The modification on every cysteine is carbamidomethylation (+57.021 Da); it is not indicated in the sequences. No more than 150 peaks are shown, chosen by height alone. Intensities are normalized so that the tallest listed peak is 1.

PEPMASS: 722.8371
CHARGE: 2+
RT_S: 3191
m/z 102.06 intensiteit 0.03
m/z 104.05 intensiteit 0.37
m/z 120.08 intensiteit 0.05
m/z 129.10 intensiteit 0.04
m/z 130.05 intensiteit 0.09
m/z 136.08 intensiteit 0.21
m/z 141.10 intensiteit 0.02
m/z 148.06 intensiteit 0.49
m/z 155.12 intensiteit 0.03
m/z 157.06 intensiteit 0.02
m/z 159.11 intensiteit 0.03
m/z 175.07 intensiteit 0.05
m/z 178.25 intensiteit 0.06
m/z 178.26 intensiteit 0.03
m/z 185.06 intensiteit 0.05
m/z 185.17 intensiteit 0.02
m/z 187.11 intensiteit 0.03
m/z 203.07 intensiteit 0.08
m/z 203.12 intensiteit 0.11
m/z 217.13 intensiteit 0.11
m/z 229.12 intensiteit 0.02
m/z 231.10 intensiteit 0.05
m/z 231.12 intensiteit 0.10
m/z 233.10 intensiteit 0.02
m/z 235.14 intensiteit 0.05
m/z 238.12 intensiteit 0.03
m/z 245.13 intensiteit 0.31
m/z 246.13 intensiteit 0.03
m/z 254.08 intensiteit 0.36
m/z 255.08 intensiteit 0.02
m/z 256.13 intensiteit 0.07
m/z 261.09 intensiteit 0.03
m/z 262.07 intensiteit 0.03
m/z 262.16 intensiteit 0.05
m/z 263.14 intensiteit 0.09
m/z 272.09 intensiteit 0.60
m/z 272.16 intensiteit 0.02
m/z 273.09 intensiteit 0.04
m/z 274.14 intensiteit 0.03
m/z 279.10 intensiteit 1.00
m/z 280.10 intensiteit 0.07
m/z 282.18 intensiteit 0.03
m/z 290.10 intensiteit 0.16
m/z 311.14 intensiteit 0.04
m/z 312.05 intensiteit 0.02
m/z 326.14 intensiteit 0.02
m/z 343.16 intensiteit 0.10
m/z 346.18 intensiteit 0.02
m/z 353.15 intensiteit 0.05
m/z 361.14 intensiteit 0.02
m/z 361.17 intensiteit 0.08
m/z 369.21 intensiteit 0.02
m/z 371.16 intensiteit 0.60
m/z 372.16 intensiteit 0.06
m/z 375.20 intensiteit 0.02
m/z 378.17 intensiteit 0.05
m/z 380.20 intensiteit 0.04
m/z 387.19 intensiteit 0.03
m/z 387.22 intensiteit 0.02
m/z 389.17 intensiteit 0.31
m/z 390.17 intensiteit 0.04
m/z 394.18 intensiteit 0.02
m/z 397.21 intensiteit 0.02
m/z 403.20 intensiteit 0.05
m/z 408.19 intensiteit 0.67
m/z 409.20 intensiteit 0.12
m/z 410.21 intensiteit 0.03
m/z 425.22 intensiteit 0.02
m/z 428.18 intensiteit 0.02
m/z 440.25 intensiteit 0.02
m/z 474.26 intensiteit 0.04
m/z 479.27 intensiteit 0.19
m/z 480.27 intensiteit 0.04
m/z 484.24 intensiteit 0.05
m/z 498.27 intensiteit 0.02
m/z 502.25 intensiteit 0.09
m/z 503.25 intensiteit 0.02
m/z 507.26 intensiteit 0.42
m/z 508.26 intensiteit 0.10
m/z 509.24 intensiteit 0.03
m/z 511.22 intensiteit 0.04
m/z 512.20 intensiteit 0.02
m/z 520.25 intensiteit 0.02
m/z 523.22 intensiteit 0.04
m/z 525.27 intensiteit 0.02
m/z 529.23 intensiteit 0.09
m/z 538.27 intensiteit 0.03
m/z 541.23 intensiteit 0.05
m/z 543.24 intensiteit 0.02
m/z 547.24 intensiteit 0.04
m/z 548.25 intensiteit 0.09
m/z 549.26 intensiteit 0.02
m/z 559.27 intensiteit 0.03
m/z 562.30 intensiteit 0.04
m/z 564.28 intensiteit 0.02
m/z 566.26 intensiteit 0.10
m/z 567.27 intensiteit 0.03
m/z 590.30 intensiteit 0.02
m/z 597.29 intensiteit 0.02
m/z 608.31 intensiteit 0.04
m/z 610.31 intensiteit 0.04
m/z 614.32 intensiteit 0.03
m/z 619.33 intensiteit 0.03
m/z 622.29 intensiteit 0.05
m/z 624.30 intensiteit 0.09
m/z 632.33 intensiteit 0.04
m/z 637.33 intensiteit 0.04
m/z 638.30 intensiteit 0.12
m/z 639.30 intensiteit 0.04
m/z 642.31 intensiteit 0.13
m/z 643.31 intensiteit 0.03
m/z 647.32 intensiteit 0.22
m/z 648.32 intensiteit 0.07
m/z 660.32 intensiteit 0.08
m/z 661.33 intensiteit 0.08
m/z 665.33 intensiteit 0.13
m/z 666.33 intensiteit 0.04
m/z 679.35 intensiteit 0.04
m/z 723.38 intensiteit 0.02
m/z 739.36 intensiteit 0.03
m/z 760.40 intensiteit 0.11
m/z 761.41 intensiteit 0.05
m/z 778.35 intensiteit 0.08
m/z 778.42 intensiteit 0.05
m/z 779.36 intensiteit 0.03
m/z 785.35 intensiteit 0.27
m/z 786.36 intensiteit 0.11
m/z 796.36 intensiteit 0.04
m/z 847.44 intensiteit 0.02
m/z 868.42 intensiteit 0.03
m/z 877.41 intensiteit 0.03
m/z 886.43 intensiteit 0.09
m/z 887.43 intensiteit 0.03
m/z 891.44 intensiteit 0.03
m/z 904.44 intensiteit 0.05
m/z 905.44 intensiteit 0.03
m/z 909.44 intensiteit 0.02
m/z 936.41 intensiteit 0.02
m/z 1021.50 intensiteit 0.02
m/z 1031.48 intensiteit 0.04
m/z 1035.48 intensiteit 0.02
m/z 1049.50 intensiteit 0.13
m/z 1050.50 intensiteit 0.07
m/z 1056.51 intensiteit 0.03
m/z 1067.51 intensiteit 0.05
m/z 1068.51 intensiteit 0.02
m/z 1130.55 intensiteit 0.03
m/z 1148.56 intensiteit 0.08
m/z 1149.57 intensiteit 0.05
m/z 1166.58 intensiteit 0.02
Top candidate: DSSVIGTPFYVME
Estimated confidence: high
Molecular formula: C65H97N13O22S
Monoisotopic mass: 1443.6592 Da
Share of listed intensity explained: 71%
Cleavages seen: 10 of 12
From protein: Acyl-CoA dehydrogenase family member 10 (ACAD10, Q6JQN1)
Neutral mass: 1443.660 Da
Interpreted peaks: 102.06 (imm. E), 104.05 (imm. M), 120.08 (imm. F), 130.05 (y1-H2O), 136.08 (imm. Y), 148.06 (y1), 159.11 (SV-CO internal), 175.07 (a2), 185.06 (b2-H2O), 187.11 (SV internal), 203.07 (b2), 203.12 (VM-CO internal), 217.13 (PF-CO internal), 231.12 (VM internal), 235.14 (YV-CO internal), 238.12 (GTP-H2O internal), 245.13 (PF internal), 246.13 (PF internal iso1), 256.13 (GTP internal), 261.09 (y2-H2O), 263.14 (YV internal), 272.09 (b3-H2O), 272.16 (IGT internal), 273.09 (b3-H2O iso1), 274.14 (SSV internal), 279.10 (y2), 280.10 (y2 iso1), 290.10 (b3), 311.14 (FY internal), 346.18 (TPF internal), 361.17 (a4), 369.21 (IGTP internal), 371.16 (b4-H2O), 372.16 (b4-H2O iso1), 378.17 (y3), 387.22 (SSVI internal), 389.17 (b4), 390.17 (b4 iso1), 394.18 (YVM internal), 403.20 (GTPF internal), 408.19 (PFY internal), 409.20 (PFY internal iso1), 410.21 (FYV internal), 474.26 (a5), 484.24 (b5-H2O), 502.25 (b5), 503.25 (b5 iso1), 507.26 (PFYV internal), 508.26 (PFYV internal iso1), 509.24 (TPFY internal), 523.22 (y4-H2O), 541.23 (y4), 559.27 (b6), 632.33 (a7), 638.30 (PFYVM internal), 639.30 (PFYVM internal iso1), 642.31 (b7-H2O), 643.31 (b7-H2O iso1), 660.32 (b7), 739.36 (b8-H2O), 785.35 (y6), 786.36 (y6 iso1), 886.43 (b9-H2O), 887.43 (b9-H2O iso1), 904.44 (b9), 905.44 (b9 iso1), 1049.50 (b10-H2O), 1050.50 (b10-H2O iso1), 1056.51 (y9), 1067.51 (b10), 1068.51 (b10 iso1), 1148.56 (b11-H2O), 1149.57 (b11-H2O iso1), 1166.58 (b11)

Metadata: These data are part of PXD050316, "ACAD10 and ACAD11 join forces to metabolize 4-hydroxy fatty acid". The sample was taken from Homo sapiens. Sample conditions: material: cell lysate affinity pull-down; extract: anti-HA pull-down. The peptides result from digestion with Glu-C. Acquisition details: instrument Orbitrap Fusion Lumos, fragmentation HCD.